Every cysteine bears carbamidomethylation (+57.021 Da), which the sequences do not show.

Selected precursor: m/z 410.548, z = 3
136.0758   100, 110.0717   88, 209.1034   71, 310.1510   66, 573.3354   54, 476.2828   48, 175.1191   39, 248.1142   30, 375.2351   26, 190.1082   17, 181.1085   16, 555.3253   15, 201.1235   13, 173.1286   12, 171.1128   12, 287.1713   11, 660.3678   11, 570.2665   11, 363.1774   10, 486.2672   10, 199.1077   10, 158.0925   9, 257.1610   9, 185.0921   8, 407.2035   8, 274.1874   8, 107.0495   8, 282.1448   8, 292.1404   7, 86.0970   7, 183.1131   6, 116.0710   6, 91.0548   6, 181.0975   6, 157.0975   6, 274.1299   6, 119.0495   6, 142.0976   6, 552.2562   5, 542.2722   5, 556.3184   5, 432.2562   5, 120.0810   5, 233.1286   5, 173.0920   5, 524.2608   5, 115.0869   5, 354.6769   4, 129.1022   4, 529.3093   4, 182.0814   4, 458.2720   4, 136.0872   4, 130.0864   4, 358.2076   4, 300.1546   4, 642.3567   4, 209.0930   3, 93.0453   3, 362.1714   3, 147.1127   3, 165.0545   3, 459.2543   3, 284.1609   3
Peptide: HATPYSPTTVR
How sure: 99%
PTMs: none | Calculated monoisotopic mass: 1228.6200 Da | Intensity explained: 80% | From protein: L-lactate dehydrogenase 1 (ldh1, P65255) | Organism: Staphylococcus aureus | Measured neutral mass: 1228.622 Da
Fragment assignments:
m/z 175.1191: y(1)
m/z 274.1874: y(2)
m/z 375.2351: y(3)
m/z 476.2828: y(4)
m/z 573.3354: y(5)
m/z 287.1713: y(5)²⁺
m/z 660.3678: y(6)
m/z 209.1034: b(2)
m/z 310.1510: b(3)
m/z 407.2035: b(4)
m/z 570.2665: b(5)
m/z 158.0925: y(1)-NH3
m/z 257.1610: y(2)-NH3
m/z 358.2076: y(3)-NH3
m/z 458.2720: y(4)-H2O
m/z 459.2543: y(4)-NH3
m/z 555.3253: y(5)-H2O
m/z 642.3567: y(6)-H2O
m/z 292.1404: b(3)-H2O
m/z 552.2562: b(5)-H2O
m/z 181.1085: a(2)
m/z 542.2722: a(5)
m/z 157.0975: SP-CO internal
m/z 171.1128: TP-CO internal
m/z 173.0920: AT internal
m/z 173.1286: TV-CO internal
m/z 181.0975: TP-H2O internal
m/z 183.1131: TV-H2O internal
m/z 185.0921: SP internal
m/z 199.1077: TP internal
m/z 201.1235: TV internal
m/z 282.1448: PTT-H2O internal
m/z 300.1546: PTT internal
m/z 362.1714: TPY internal
m/z 110.0717: immonium H
m/z 136.0758: immonium Y

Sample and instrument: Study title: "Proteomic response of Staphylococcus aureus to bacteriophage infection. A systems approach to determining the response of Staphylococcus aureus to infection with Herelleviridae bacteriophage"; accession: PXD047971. Derived from Staphylococcus aureus. Sample details: strain: SA191REV (sequence type 239); material: cells; medium: LB. The protease here was trypsin. The peptides were measured on Q Exactive HF.